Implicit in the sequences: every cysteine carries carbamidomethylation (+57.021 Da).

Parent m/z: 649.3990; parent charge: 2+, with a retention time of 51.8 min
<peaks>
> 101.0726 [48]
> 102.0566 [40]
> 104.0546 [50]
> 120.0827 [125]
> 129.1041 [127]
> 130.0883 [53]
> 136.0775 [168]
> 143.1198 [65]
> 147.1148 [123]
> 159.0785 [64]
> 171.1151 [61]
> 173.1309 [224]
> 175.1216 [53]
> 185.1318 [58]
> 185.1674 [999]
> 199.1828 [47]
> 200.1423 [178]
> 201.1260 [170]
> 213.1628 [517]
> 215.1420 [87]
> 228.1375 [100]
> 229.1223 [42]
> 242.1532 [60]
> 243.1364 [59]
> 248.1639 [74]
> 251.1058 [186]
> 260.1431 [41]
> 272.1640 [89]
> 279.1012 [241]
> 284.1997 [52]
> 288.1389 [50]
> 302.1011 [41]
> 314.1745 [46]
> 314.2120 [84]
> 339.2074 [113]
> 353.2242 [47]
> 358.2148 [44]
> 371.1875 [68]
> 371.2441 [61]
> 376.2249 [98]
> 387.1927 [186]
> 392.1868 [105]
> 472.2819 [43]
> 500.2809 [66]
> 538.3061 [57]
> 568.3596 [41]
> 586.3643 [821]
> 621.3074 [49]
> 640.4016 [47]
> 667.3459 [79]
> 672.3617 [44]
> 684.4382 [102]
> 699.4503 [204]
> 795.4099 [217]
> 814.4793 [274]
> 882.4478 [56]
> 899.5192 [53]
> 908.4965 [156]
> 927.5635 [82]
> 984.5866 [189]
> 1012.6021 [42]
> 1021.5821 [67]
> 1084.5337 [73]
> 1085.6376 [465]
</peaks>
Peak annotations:
147.11	y1
248.16	y2
376.22	y3
586.36	y5
699.45	y6
814.48	y7
927.56	y8
984.59	y9
1085.64	y10
213.16	b2
314.21	b3
129.10	y1-H2O
130.09	y1-NH3
358.21	y3-H2O
472.28	y4-NH3
353.22	b4-H2O
185.17	a2
143.12	int GL-CO
159.08	int TG
171.12	int GL
173.13	int VT-CO
201.13	int VT
229.12	int LD
242.15	int IQ
272.16	int TGL
339.21	int PIQ
387.19	int TGLD
101.07	imm(Q)
Putative IDs:
- IVTGLDIPIQTK (0.99)
Calculated monoisotopic mass: 1296.7653 Da | Matched intensity: 64% | Cleavages seen: 9 of 11 | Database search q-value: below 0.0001 | Protein: ATP-dependent helicase/deoxyribonuclease subunit B (addB, A0AAW8RCI4) | Location: 720-731 | Precursor neutral mass: 1296.783 Da | Stretches of unproven order: I1-V2, P8-I9
Likely co-fragmented peptide: DYLIQEYSLR, charge 2, m/z 650.34; its peaks: y1 175.12, b2 279.10, b3 392.19, y4 538.31, y5 667.35, y6 795.41, y7 908.50, y8 1021.58

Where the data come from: Recorded for this sample: material: bacterial cells; medium: meat simulation medium; time: exponential growth phase. enzyme=trypsin. Acquired on Q Exactive HF-X with HCD.